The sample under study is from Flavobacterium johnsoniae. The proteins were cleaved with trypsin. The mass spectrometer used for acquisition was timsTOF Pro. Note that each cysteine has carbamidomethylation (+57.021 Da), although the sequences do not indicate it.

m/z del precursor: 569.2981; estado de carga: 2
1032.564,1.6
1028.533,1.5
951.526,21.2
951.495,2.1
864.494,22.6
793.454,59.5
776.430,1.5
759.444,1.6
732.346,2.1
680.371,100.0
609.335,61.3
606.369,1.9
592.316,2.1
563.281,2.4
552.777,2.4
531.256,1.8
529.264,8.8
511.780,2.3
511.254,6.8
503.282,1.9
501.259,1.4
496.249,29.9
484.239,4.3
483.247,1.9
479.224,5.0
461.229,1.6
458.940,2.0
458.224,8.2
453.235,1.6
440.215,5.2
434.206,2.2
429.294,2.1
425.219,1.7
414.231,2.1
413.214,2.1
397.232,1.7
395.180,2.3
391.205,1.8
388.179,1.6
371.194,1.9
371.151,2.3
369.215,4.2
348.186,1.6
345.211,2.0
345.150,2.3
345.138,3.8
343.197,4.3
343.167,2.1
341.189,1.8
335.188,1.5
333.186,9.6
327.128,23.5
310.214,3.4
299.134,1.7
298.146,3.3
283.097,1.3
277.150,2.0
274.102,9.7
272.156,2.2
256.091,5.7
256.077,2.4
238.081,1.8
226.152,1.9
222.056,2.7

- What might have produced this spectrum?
  DASALAIYGTR
P(correct): 99%

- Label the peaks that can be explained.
  b3-H2O 256.091, b3 274.102, b4-H2O 327.128, y3 333.186, int(ASAL) 343.197, b4 345.138, y7²⁺ 397.232, b5-H2O 440.215, b5 458.224, y4-NH3 479.224, y4 496.249, b6-H2O 511.254, y10²⁺ 511.780, b6 529.264, y5-NH3 592.316, y5 609.335, y6 680.371, y7-NH3 776.430, y7 793.454, y8 864.494, y9 951.526